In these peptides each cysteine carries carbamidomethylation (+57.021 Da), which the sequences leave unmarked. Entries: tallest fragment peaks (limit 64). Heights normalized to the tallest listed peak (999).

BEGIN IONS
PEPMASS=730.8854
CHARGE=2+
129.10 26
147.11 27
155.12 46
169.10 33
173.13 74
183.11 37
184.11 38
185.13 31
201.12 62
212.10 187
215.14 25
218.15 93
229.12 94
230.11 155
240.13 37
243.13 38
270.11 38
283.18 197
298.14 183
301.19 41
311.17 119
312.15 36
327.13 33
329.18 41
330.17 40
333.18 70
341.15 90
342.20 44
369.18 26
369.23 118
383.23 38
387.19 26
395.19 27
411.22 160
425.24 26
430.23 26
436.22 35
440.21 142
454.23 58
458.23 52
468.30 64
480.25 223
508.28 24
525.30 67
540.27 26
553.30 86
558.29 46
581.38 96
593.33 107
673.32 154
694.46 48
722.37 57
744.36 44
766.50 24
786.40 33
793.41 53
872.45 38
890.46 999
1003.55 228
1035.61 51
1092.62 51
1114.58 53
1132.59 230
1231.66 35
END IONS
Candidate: AGTVELPAEIFDAK [high]
Elemental formula: C66H105N15O22 | Mass error: +0.3 ppm | Intensity explained: 73% | Bond coverage: 11 of 13 | Protein's organism: Streptomyces rimosus
Marked peaks:
| m/z | ion |
|---|---|
| 129.10 | y1-H2O |
| 147.11 | y1 |
| 169.10 | int. PA |
| 201.12 | y2-NH3 |
| 212.10 | b3-H2O |
| 215.14 | int. EL-CO |
| 218.15 | y2 |
| 229.12 | int. VE |
| 230.11 | b3 |
| 243.13 | int. EL |
| 298.14 | int. PAE |
| 301.19 | a4 |
| 311.17 | b4-H2O |
| 329.18 | b4 |
| 330.17 | int. TVE |
| 333.18 | y3 |
| 342.20 | int. VEL |
| 387.19 | int. GTVE |
| 411.22 | int. ELPA |
| 430.23 | a5 |
| 440.21 | b5-H2O |
| 458.23 | b5 |
| 480.25 | y4 |
| 553.30 | b6-H2O |
| 558.29 | int. PAEIF |
| 593.33 | y5 |
| 673.32 | int. PAEIFD |
| 722.37 | y6 |
| 793.41 | y7 |
| 872.45 | y8-H2O |
| 890.46 | y8 |
| 1003.55 | y9 |
| 1114.58 | y10-H2O |
| 1132.59 | y10 |
| 1231.66 | y11 |

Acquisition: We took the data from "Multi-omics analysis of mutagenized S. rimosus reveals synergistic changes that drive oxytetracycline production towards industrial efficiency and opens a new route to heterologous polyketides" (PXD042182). Sample organism: Streptomyces rimosus subsp. rimosus. Recorded for this sample: material: cells. Enzyme: trypsin. The peptides were measured on Q Exactive HF. These are deconvoluted peaks, so an ion of higher charge, the precursor included, can appear at its 1+ m/z.